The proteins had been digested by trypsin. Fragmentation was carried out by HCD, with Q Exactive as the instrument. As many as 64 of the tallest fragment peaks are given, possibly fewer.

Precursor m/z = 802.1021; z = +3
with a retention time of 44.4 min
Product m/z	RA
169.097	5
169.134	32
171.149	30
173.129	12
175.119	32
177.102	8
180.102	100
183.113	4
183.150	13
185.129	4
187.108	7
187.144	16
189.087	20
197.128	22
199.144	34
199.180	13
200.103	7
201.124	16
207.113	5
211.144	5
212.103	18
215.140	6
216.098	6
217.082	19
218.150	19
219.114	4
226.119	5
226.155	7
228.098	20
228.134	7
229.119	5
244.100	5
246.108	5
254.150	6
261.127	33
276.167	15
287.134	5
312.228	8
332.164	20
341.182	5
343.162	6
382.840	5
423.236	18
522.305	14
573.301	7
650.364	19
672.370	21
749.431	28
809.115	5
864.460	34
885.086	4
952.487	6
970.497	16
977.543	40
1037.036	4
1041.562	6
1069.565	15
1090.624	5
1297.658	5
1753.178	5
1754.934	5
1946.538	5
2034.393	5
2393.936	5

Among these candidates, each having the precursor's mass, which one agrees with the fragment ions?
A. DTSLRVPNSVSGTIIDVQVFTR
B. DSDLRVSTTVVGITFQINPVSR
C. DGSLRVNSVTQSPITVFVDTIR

A, namely DTSLRVPNSVSGTIIDVQVFTR.

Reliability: 99%
Peaks accounted for:
175.12	y1 +R
276.17	y2 +T
423.24	y3 +F
522.31	y4 +V
650.36	y5 +Q
749.43	y6 +V
864.46	y7 +D
977.54	y8 +I
1090.62	y9 +I
217.08	b2 +DT
573.30	b5 +SLR
672.37	b6 +V
970.50	b9 +PNS
1069.57	b10 +V
1754.93	b17
952.49	b9-H2O
189.09	a2
228.10	int SGT-H2O
246.11	int SGT
343.16	int DVQ